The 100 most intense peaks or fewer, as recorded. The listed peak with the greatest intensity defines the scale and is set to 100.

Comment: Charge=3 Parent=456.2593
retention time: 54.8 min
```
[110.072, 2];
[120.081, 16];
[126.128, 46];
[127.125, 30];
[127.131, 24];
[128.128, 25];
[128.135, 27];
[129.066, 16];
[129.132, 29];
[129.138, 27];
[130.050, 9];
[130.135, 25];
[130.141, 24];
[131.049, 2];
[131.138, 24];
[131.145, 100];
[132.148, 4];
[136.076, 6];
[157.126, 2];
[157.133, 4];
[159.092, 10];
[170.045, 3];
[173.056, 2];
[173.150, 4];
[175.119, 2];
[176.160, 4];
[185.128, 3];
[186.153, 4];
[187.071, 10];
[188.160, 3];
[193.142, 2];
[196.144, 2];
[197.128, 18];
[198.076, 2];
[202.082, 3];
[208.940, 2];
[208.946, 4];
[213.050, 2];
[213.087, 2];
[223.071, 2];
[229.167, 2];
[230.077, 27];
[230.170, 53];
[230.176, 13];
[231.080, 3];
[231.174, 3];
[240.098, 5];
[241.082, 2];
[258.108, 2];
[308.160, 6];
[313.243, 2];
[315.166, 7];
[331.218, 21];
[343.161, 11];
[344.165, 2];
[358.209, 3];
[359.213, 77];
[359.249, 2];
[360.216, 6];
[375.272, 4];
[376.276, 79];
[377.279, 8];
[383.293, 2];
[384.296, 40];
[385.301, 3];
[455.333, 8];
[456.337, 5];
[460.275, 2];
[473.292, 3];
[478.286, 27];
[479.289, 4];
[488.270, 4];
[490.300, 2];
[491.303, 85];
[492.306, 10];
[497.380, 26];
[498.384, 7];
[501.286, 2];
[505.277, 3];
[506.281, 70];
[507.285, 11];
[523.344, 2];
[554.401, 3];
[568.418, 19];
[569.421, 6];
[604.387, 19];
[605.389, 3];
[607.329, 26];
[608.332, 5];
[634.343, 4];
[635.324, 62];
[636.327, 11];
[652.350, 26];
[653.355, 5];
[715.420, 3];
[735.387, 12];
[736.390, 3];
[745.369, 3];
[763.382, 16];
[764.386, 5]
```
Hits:
- (+229.16)-EFEQIDK(+229.16) (prob. 0.98)
Molecular formula: C56[13C]8H101N11[15N]2O19; Monoisotopic mass: 1365.7546 Da; Precursor mass error: +1.1 ppm; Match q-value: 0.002; Species: Homo sapiens; Precursor neutral mass: 1365.756 Da; Order taken from the database: none
Assignments:
120.081  Imm-F
126.128  tag reporter
127.125  tag reporter
127.131  tag reporter
128.128  tag reporter
128.135  tag reporter
129.132  tag reporter
129.138  tag reporter
130.135  tag reporter
130.141  tag reporter
131.138  tag reporter
131.145  tag reporter
132.148  tag reporter isotope
230.170  whole tag
231.174  whole tag isotope
240.098  int. EQ-H2O
258.108  int. EQ
331.218  a1
358.209  y4-NH3++
359.213  b1
359.249  y1-NH3
360.216  b1 isotope
376.276  y1
377.279  y1 isotope
473.292  y2-H2O
478.286  a2
479.289  a2 isotope
488.270  b2-H2O
491.303  y2
492.306  y2 isotope
506.281  b2
507.285  b2 isotope
604.387  y3
605.389  y3 isotope
607.329  a3
608.332  a3 isotope
635.324  b3
636.327  b3 isotope
715.420  y4-NH3
735.387  a4
736.390  a4 isotope
745.369  b4-H2O
763.382  b4
764.386  b4 isotope

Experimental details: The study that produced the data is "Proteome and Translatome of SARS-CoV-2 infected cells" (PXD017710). The analysed material came from Homo sapiens. The sample: run type: fraction series; material: cells; fraction: 2. Digestion of the proteins employed trypsin. Spectra were recorded on Q Exactive HF using HCD fragmentation.